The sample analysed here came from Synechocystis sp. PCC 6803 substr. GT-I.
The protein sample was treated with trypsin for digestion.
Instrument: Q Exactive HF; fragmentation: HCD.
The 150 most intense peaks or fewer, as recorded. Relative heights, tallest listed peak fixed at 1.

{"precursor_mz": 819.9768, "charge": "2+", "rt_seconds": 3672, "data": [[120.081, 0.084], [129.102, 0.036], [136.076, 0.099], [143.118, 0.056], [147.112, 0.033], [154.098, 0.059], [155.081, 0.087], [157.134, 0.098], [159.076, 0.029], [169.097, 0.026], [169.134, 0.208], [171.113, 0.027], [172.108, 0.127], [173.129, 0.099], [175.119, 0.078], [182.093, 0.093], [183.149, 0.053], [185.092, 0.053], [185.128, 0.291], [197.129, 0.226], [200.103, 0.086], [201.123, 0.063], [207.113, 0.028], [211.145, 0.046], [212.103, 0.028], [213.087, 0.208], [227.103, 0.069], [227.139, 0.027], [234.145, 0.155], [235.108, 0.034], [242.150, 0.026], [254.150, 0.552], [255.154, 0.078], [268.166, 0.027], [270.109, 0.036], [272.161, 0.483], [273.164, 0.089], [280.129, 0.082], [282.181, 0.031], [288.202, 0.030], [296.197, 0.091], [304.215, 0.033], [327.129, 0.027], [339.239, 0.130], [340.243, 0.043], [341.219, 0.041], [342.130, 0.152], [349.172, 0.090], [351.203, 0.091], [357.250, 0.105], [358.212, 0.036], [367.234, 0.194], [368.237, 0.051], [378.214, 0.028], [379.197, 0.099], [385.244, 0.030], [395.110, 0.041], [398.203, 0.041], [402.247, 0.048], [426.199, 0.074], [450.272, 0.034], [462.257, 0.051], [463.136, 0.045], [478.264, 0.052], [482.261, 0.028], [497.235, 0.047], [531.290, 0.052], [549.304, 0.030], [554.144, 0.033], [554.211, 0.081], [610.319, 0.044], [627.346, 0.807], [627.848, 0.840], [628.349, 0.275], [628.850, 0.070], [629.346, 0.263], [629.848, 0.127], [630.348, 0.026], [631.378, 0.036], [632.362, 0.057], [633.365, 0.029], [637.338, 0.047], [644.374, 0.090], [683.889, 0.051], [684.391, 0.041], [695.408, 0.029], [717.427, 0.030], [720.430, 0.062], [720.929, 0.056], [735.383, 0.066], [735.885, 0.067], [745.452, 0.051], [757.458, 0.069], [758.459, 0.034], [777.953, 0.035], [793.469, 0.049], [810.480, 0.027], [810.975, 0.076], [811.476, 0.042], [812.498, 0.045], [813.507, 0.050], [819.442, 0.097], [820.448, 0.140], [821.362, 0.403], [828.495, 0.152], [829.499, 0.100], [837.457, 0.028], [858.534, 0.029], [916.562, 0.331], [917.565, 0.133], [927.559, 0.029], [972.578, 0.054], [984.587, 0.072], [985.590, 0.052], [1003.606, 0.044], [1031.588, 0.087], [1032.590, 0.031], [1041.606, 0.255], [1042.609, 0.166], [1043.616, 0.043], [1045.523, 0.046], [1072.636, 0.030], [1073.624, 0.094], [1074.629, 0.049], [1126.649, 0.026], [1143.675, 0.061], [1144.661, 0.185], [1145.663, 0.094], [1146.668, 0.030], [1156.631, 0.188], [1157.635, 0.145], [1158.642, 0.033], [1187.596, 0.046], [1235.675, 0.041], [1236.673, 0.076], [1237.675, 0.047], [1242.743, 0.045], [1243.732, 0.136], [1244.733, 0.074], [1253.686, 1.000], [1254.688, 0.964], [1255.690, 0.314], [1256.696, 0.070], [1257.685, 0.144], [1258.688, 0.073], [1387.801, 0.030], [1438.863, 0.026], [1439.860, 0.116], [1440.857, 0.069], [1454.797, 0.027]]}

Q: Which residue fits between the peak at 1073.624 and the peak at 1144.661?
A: The distance between the peaks is 71.037, which fits the residue mass of alanine (A), 71.037.

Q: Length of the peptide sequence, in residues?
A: Its length is 16 residues.

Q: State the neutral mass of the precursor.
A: With 1.00728 as the proton mass, (m/z − 1.00728) × 2 = 1637.939 Da.

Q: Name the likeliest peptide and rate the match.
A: QAPVVATNLLGLLN(deam)SK (99%)

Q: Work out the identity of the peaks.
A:
ion	m/z
y1-H2O+	129.102
y1+	147.112
a2+	172.108
b2-H2O+	182.093
b2+	200.103
y2+	234.145
b3-NH3+	280.129
y3+	349.172
b4-H2O+	378.214
b4-NH3+	379.197
y4+	462.257
b5-NH3+	478.264
b6-NH3+	549.304
y6+	632.362
y6+ M+1	633.365
y14++	720.430
y14++ M+1	720.929
y7+	745.452
precursor-H2O++	810.975
precursor-H2O++ M+1	811.476
y8+	858.534
y9+	972.578
y10+	1073.624
y10+ M+1	1074.629
y11-H2O+	1126.649
y11+	1144.661
y11+ M+1	1145.663
y11+ M+2	1146.668
y12+	1243.732
y12+ M+1	1244.733
b14-H2O+	1387.801
y14+	1439.860
y14+ M+1	1440.857

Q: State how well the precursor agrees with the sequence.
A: Expected m/z 819.9749; deviation +2.3 ppm.

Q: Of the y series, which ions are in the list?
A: y1, y2, y3, y4, y6, y7, y8, y9, y10, y11, y12 and y14.

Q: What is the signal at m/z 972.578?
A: The peak at m/z 972.578 is y9+: the last 9 residues (NLLGLLNSK), charge 1+.